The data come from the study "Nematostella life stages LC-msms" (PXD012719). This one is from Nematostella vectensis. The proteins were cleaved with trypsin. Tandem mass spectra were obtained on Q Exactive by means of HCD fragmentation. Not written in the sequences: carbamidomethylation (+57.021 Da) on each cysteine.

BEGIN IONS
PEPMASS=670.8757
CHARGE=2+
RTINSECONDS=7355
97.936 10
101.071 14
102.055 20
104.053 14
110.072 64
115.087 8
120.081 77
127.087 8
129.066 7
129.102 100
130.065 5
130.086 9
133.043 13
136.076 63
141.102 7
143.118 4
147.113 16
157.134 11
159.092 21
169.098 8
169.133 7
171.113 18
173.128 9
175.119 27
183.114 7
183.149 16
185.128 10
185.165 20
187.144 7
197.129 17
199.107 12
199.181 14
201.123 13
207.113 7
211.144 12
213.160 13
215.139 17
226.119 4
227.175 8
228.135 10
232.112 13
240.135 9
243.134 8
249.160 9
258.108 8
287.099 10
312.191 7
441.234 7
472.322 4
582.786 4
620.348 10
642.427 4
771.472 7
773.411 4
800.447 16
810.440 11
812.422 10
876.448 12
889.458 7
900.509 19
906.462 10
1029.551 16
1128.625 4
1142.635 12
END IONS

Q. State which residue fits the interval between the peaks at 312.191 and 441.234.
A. The residue matching the gap of 129.043 is glutamate (E), residue mass 129.043.

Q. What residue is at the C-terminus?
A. R = arginine.

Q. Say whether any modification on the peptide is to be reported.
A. No modification to report.

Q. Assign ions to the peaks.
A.
102.055	E immonium
171.113	a2
175.119	y1
199.107	b2
312.191	b3
441.234	b4
472.322	y4
620.348	y11(2+)
642.427	y6
771.472	y7
900.509	y8
1029.551	y9
1142.635	y10

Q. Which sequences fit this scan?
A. {"TPLEEEVAAILR": "99%"}

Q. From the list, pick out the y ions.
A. y1, y4, y6, y7, y8, y9, y10 and y11.

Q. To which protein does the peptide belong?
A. Uncharacterized protein (NEMVEDRAFT_v1g242416, A7S2K7), residues 181 to 192.

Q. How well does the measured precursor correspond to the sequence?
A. m/z calculated: 670.8746. Resulting error: +1.6 ppm.